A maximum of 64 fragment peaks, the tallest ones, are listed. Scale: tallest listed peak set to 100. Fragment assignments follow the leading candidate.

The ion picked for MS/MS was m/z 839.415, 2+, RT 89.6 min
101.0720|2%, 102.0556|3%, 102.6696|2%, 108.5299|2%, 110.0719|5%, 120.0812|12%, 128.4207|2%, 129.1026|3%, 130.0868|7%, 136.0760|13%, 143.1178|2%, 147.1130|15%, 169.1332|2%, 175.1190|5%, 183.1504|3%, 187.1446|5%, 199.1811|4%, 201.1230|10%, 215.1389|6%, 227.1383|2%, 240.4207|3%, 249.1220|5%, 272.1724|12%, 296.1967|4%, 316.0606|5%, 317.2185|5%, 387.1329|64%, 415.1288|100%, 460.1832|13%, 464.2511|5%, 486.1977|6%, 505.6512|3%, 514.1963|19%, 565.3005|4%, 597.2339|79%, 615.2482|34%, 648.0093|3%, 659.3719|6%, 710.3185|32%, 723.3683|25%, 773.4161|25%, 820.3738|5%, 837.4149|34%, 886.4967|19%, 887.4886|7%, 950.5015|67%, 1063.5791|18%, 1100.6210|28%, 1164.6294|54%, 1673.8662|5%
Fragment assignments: {"129.1026": "y1-H2O", "130.0868": "y1-NH3", "147.1130": "y1", "187.1446": "int TL-CO", "201.1230": "int VT", "215.1389": "int TL", "316.0606": "b3", "317.2185": "y3", "387.1329": "a4", "415.1288": "b4", "464.2511": "y4", "514.1963": "b5", "565.3005": "y5", "597.2339": "b6-H2O", "615.2482": "b6", "659.3719": "y7-CH4SO", "710.3185": "b7-H2O", "723.3683": "y7", "773.4161": "y8-CH4SO", "837.4149": "y8", "886.4967": "y9-CH4SO", "950.5015": "y9", "1063.5791": "y10", "1164.6294": "y11"}
Candidate sequences:
  C[Pyro-carbamidomethyl]GDVVTLLNGTTM[Oxidation]GIK, 70%
Precursor neutral mass: 1676.815 Da

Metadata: The sample analysed here came from Drosophila melanogaster. Sample details: strain: w1118; material: sperm from seminal vesicles; time: 7 days old; medium: cornmeal medium. The peptides come from proteins digested with trypsin. Tandem mass spectra were obtained on Q Exactive.